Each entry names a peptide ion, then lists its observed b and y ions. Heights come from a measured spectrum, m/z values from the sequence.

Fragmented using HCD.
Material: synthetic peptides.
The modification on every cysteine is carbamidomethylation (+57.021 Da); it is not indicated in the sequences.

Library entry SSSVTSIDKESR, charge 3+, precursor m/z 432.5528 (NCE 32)
  mz 175.071 abund 447 <b2>
  mz 175.119 abund 103 <y1>
  mz 260.148 abund 68 <y4²⁺>
  mz 262.103 abund 15 <b3>
  mz 262.151 abund 501 <y2>
  mz 317.661 abund 80 <y5²⁺>
  mz 374.203 abund 174 <y6²⁺>
  mz 391.194 abund 244 <y3>
  mz 417.719 abund 404 <y7²⁺>
  mz 462.219 abund 6 <b5>
  mz 468.243 abund 999 <y8²⁺>
  mz 517.777 abund 232 <y9²⁺>
  mz 519.289 abund 491 <y4>
  mz 561.293 abund 358 <y10²⁺>
  mz 604.810 abund 90 <y11²⁺>
  mz 634.315 abund 750 <y5>
  mz 747.400 abund 310 <y6>
  mz 834.432 abund 526 <y7>
  mz 935.479 abund 704 <y8>
  mz 1034.548 abund 17 <y9>

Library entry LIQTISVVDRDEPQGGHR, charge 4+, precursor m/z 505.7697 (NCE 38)
  mz 156.593 abund 29 <y2²⁺>
  mz 175.119 abund 757 <y1>
  mz 227.175 abund 114 <b2>
  mz 312.178 abund 70 <y2>
  mz 326.170 abund 182 <y6²⁺>
  mz 355.234 abund 64 <b3>
  mz 369.199 abund 55 <y3>
  mz 426.221 abund 395 <y4>
  mz 526.255 abund 244 <y9²⁺>
  mz 554.279 abund 119 <y5>
  mz 583.768 abund 164 <y10²⁺>
  mz 633.303 abund 517 <y11²⁺>
  mz 651.332 abund 249 <y6>
  mz 682.837 abund 238 <y12²⁺>
  mz 726.353 abund 999 <y13²⁺>
  mz 780.375 abund 57 <y7>
  mz 782.895 abund 251 <y14²⁺>
  mz 826.436 abund 80 <b15²⁺>
  mz 833.419 abund 132 <y15²⁺>

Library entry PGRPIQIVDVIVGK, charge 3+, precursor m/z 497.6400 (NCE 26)
  mz 147.113 abund 43 <y1>
  mz 155.081 abund 3 <b2>
  mz 204.134 abund 195 <y2>
  mz 258.181 abund 4 <y5²⁺>
  mz 261.163 abund 50 <b5²⁺>
  mz 303.203 abund 178 <y3>
  mz 325.193 abund 999 <b6²⁺>
  mz 365.229 abund 72 <y7²⁺>
  mz 381.735 abund 450 <b7²⁺>
  mz 416.287 abund 124 <y4>
  mz 421.771 abund 17 <y8²⁺>
  mz 431.269 abund 115 <b8²⁺>
  mz 485.800 abund 6 <y9²⁺>
  mz 488.782 abund 297 <b9²⁺>
  mz 515.355 abund 157 <y5>
  mz 521.319 abund 113 <b5>
  mz 538.317 abund 199 <b10²⁺>
  mz 590.869 abund 5 <y11²⁺>
  mz 594.859 abund 52 <b11²⁺>
  mz 630.382 abund 668 <y6>
  mz 644.393 abund 15 <b12²⁺>
  mz 649.378 abund 511 <b6>
  mz 668.919 abund 12 <y12²⁺>
  mz 697.430 abund 237 <y13²⁺>
  mz 729.451 abund 511 <y7>
  mz 762.462 abund 323 <b7>
  mz 842.535 abund 270 <y8>
  mz 861.531 abund 22 <b8>
  mz 970.593 abund 15 <y9>
  mz 976.557 abund 53 <b9>
  mz 1075.626 abund 45 <b10>
  mz 1188.710 abund 18 <b11>

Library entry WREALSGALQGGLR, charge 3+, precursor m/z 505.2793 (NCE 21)
  mz 175.119 abund 31 <y1>
  mz 265.656 abund 133 <y5²⁺>
  mz 288.203 abund 70 <y2>
  mz 322.198 abund 211 <y6²⁺>
  mz 328.679 abund 14 <b5²⁺>
  mz 345.224 abund 69 <y3>
  mz 357.716 abund 19 <y7²⁺>
  mz 372.195 abund 31 <b6²⁺>
  mz 386.227 abund 24 <y8²⁺>
  mz 400.706 abund 32 <b7²⁺>
  mz 402.246 abund 885 <y4>
  mz 429.743 abund 92 <y9²⁺>
  mz 436.225 abund 336 <b8²⁺>
  mz 492.767 abund 221 <b9²⁺>
  mz 530.305 abund 999 <y5>
  mz 543.267 abund 25 <b4>
  mz 556.796 abund 172 <b10²⁺>
  mz 585.307 abund 28 <b11²⁺>
  mz 643.389 abund 268 <y6>
  mz 656.352 abund 164 <b5>
  mz 664.376 abund 58 <y13²⁺>
  mz 714.426 abund 52 <y7>
  mz 743.383 abund 84 <b6>
  mz 771.447 abund 65 <y8>
  mz 800.405 abund 178 <b7>
  mz 858.479 abund 28 <y9>
  mz 871.442 abund 795 <b8>
  mz 984.526 abund 174 <b9>

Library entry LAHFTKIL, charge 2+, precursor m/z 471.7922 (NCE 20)
  mz 132.102 abund 83 <y1>
  mz 185.128 abund 36 <b2>
  mz 245.186 abund 120 <y2>
  mz 322.187 abund 174 <b3>
  mz 349.703 abund 51 <b6²⁺>
  mz 373.281 abund 22 <y3>
  mz 379.732 abund 999 <y6²⁺>
  mz 406.245 abund 523 <b7²⁺>
  mz 415.250 abund 205 <y7²⁺>
  mz 469.256 abund 63 <b4>
  mz 474.329 abund 60 <y4>
  mz 570.303 abund 44 <b5>
  mz 621.397 abund 145 <y5>
  mz 698.398 abund 172 <b6>
  mz 758.456 abund 57 <y6>
  mz 811.482 abund 87 <b7>
  mz 829.493 abund 24 <y7>

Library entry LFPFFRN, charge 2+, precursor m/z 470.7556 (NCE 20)
  mz 261.160 abund 170 <b2>
  mz 340.679 abund 999 <y5²⁺>
  mz 358.213 abund 3 <b3>
  mz 414.214 abund 34 <y6²⁺>
  mz 436.230 abund 17 <y3>
  mz 583.299 abund 22 <y4>
  mz 680.352 abund 504 <y5>
  mz 808.450 abund 5 <b6>
  mz 827.420 abund 19 <y6>

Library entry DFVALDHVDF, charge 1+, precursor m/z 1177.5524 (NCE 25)
  mz 263.103 abund 41 <b2>
  mz 362.171 abund 101 <b3>
  mz 433.208 abund 134 <b4>
  mz 517.241 abund 447 <y4>
  mz 546.292 abund 66 <b5>
  mz 632.267 abund 303 <y5>
  mz 661.319 abund 109 <b6>
  mz 745.352 abund 159 <y6>
  mz 798.378 abund 802 <b7>
  mz 816.389 abund 192 <y7>
  mz 897.446 abund 999 <b8>
  mz 915.457 abund 81 <y8>
  mz 1012.473 abund 429 <b9>
  mz 1062.526 abund 109 <y9>

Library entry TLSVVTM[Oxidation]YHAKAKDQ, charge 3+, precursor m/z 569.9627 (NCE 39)
  mz 147.076 abund 679 <y1>
  mz 215.139 abund 999 <b2>
  mz 262.103 abund 428 <y2>
  mz 302.171 abund 208 <b3>
  mz 390.198 abund 357 <y3>
  mz 399.217 abund 173 <y7²⁺>
  mz 461.235 abund 350 <y4>
  mz 480.749 abund 128 <y8²⁺>
  mz 554.266 abund 180 <y9²⁺>
  mz 589.330 abund 454 <y5>
  mz 604.790 abund 310 <y10²⁺>
  mz 654.324 abund 265 <y11²⁺>
  mz 660.367 abund 539 <y6>
  mz 703.858 abund 77 <y12²⁺>
  mz 747.375 abund 160 <y13²⁺>
  mz 781.406 abund 45 <b14²⁺>
  mz 797.426 abund 524 <y7>
  mz 960.490 abund 314 <y8>
  mz 1107.525 abund 54 <y9>
  mz 1208.573 abund 130 <y10>
  mz 1307.641 abund 81 <y11>

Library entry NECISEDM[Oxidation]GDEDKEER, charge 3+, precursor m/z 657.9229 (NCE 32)
  mz 175.119 abund 122 <y1>
  mz 217.106 abund 35 <y3²⁺>
  mz 244.093 abund 349 <b2>
  mz 281.153 abund 19 <y4²⁺>
  mz 304.162 abund 259 <y2>
  mz 338.667 abund 19 <y5²⁺>
  mz 403.188 abund 16 <y6²⁺>
  mz 404.123 abund 316 <b3>
  mz 433.204 abund 98 <y3>
  mz 489.212 abund 45 <y8²⁺>
  mz 561.299 abund 197 <y4>
  mz 562.730 abund 231 <y9²⁺>
  mz 620.243 abund 272 <y10²⁺>
  mz 676.326 abund 106 <y5>
  mz 684.765 abund 169 <y11²⁺>
  mz 728.281 abund 999 <y12²⁺>
  mz 784.823 abund 316 <y13²⁺>
  mz 805.369 abund 157 <y6>
  mz 864.838 abund 263 <y14²⁺>
  mz 920.396 abund 61 <y7>
  mz 977.417 abund 235 <y8>
  mz 1124.452 abund 75 <y9>
  mz 1239.479 abund 61 <y10>
  mz 1368.522 abund 24 <y11>
  mz 1455.554 abund 80 <y12>

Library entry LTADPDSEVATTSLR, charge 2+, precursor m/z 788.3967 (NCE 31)
  mz 175.119 abund 46 <y1>
  mz 215.139 abund 309 <b2>
  mz 286.176 abund 12 <b3>
  mz 375.235 abund 54 <y3>
  mz 401.203 abund 123 <b4>
  mz 476.283 abund 70 <y4>
  mz 577.330 abund 144 <y5>
  mz 588.299 abund 325 <y11²⁺>
  mz 645.812 abund 31 <y12²⁺>
  mz 648.367 abund 332 <y6>
  mz 700.315 abund 23 <b7>
  mz 747.436 abund 203 <y7>
  mz 829.357 abund 13 <b8>
  mz 963.511 abund 265 <y9>
  mz 1078.537 abund 160 <y10>
  mz 1175.590 abund 999 <y11>
  mz 1290.617 abund 152 <y12>
  mz 1361.654 abund 174 <y13>
  mz 1462.702 abund 23 <y14>

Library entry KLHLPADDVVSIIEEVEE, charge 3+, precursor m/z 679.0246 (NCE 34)
  mz 148.060 abund 999 <y1>
  mz 242.186 abund 17 <b2>
  mz 277.103 abund 308 <y2>
  mz 376.171 abund 86 <y3>
  mz 379.245 abund 44 <b3>
  mz 388.227 abund 25 <b7²⁺>
  mz 445.740 abund 210 <b8²⁺>
  mz 492.329 abund 237 <b4>
  mz 495.274 abund 218 <b9²⁺>
  mz 505.214 abund 17 <y4>
  mz 544.809 abund 246 <b10²⁺>
  mz 588.325 abund 506 <b11²⁺>
  mz 644.867 abund 395 <b12²⁺>
  mz 701.409 abund 346 <b13²⁺>
  mz 765.930 abund 359 <b14²⁺>
  mz 830.451 abund 277 <b15²⁺>
  mz 879.985 abund 57 <b16²⁺>
  mz 890.473 abund 141 <b8>
  mz 897.444 abund 66 <y16²⁺>
  mz 989.541 abund 159 <b9>
  mz 1088.610 abund 119 <b10>
  mz 1175.642 abund 105 <b11>
  mz 1288.726 abund 112 <b12>
  mz 1401.810 abund 38 <b13>